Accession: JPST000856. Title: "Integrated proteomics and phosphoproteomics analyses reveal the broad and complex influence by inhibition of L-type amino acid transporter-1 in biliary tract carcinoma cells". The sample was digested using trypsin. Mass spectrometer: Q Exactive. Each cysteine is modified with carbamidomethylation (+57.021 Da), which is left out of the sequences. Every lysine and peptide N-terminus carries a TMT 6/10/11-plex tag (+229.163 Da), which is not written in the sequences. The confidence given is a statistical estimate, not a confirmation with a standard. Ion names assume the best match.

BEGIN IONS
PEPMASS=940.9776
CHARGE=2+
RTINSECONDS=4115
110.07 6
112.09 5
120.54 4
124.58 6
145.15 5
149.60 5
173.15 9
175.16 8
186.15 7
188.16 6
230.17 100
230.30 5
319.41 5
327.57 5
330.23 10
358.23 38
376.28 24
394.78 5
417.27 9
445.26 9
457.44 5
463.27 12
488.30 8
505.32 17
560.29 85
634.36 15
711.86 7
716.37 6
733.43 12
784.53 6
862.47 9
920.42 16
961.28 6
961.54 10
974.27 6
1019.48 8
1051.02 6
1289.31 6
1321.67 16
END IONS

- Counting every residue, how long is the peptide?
  Peptide length = 13 residues.

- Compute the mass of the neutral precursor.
  1879.941 Da; that is (m/z − 1.00728) times 2.

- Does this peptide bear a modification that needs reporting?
  Yes: deamidation on N3.

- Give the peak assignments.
  376.28  y1
505.32  y2
634.36  y3
733.43  y4
862.47  y5
961.54  y6
1321.67  y10
358.23  b1
445.26  b2
560.29  b3
920.42  b7
1019.48  b8
330.23  a1
417.27  a2
230.17  tag ion

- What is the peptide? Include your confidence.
  QSN[+0.9840]ASSDVEVEEK (prob. 99%)

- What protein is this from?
  PC4 and SFRS1-interacting protein (PSIP1, O75475), residues 101 to 113.

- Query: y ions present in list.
  y1, y2, y3, y4, y5, y6 and y10.

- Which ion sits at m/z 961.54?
  You are looking at y6 at m/z 961.54, which corresponds to the last 6 residues (VEVEEK), charge 1+.